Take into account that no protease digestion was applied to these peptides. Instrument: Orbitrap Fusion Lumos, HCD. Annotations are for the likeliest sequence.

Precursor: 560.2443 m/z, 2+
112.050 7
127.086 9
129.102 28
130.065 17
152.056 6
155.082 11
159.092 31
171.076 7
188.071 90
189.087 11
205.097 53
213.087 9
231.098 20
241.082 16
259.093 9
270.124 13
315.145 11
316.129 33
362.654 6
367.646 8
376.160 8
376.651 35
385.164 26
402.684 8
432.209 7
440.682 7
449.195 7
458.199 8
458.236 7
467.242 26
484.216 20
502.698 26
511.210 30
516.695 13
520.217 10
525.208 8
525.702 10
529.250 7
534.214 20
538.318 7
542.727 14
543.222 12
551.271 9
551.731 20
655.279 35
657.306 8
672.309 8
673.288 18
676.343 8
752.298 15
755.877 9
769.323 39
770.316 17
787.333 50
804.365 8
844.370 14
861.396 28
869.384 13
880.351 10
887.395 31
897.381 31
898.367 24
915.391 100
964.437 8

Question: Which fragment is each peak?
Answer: 159.092 (immonium W), 205.097 (y1), 231.098 (a2), 241.082 (b2-H2O), 259.093 (b2), 315.145 (y2-H2O), 316.129 (y2-NH3), 385.164 (b7-H2O^2), 449.195 (b8-H2O^2), 458.199 (b8^2), 484.216 (b4-H2O), 551.731 (precursor-NH3^2), 655.279 (b6-H2O), 673.288 (b6), 769.323 (b7-H2O), 787.333 (b7), 844.370 (y7-NH3), 861.396 (y7), 887.395 (a8), 897.381 (b8-H2O), 898.367 (b8-NH3), 915.391 (b8)

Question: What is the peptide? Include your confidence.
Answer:
* EESRGNNQW	99%

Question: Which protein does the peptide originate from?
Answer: Growth arrest and DNA damage-inducible protein GADD45 beta (GADD45B, O75293), residues 143 to 151.